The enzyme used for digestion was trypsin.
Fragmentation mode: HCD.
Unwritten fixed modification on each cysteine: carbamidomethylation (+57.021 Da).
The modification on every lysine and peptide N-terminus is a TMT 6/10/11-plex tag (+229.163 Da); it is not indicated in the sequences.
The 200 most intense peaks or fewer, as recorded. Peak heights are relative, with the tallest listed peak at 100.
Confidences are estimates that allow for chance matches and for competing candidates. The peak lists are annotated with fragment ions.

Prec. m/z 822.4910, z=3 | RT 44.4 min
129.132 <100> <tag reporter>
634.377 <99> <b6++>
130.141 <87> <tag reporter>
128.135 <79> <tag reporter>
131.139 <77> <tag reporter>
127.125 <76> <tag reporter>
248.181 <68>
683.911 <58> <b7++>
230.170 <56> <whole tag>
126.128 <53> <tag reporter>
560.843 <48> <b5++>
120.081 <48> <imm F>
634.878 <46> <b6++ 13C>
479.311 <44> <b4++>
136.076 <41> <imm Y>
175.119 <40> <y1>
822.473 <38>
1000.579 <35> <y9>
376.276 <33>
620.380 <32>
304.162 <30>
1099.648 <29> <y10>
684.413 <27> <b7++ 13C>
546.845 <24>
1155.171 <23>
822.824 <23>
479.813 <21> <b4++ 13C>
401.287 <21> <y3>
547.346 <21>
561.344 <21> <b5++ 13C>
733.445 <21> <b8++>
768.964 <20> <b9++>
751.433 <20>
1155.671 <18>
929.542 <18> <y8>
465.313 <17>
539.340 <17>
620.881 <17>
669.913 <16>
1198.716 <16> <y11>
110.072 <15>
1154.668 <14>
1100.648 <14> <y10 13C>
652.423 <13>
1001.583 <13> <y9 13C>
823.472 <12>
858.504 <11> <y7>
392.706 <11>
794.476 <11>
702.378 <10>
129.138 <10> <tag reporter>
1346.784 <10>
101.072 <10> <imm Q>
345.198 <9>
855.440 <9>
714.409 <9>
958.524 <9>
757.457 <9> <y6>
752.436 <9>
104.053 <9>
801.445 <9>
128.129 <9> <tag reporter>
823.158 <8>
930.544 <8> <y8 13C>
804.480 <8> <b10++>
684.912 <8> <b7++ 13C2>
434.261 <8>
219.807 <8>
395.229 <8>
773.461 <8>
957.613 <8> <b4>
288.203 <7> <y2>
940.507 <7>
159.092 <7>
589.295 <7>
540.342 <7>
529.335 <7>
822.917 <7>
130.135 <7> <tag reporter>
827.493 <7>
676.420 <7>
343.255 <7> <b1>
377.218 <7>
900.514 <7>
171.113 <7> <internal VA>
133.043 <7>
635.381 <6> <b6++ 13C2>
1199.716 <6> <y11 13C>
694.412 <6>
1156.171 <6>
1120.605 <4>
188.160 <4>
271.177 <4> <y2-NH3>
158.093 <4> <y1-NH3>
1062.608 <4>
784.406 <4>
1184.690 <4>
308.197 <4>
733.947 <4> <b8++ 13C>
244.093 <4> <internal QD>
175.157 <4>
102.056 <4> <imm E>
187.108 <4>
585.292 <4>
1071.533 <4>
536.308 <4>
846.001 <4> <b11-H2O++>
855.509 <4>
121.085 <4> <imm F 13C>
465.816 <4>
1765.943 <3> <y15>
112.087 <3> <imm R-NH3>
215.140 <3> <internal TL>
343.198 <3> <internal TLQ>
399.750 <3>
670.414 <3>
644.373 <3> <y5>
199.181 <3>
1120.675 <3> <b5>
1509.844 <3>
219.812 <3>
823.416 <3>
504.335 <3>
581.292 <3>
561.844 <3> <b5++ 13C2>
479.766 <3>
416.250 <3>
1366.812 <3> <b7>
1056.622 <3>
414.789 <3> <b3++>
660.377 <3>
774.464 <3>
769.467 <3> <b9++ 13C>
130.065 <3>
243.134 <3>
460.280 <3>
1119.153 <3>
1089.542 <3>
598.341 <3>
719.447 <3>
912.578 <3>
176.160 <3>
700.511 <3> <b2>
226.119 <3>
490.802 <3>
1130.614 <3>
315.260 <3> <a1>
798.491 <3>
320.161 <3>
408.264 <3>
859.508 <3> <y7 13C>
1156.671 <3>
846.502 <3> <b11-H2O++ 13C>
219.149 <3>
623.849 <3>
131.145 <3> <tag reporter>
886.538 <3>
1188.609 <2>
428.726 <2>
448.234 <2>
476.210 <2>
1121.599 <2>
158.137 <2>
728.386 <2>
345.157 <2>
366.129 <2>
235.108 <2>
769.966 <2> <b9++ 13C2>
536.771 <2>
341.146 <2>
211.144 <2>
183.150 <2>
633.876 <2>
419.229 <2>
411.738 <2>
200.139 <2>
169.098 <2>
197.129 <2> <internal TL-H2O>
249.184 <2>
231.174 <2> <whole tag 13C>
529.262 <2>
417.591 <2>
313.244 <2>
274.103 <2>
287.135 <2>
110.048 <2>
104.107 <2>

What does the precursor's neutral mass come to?
2464.451 Da, where the mass equals 3 times (m/z − 1.00728).

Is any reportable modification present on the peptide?
Nope.

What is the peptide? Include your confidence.
LKQEYFVVAATLQDIIR [0.99]

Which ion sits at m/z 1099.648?
m/z 1099.648 represents y10, namely the last 10 residues (VAATLQDIIR), charge 1+.

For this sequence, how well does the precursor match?
Calculated m/z: 822.4893; error: +2.1 ppm.

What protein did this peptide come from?
Glycogen phosphorylase, brain form (PYGB, P11216), residues 294 to 310; number of other genes with the same peptide: 3.

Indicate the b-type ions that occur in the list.
b1, b2, b3, b4, b5, b6, b7, b8, b9 and b10.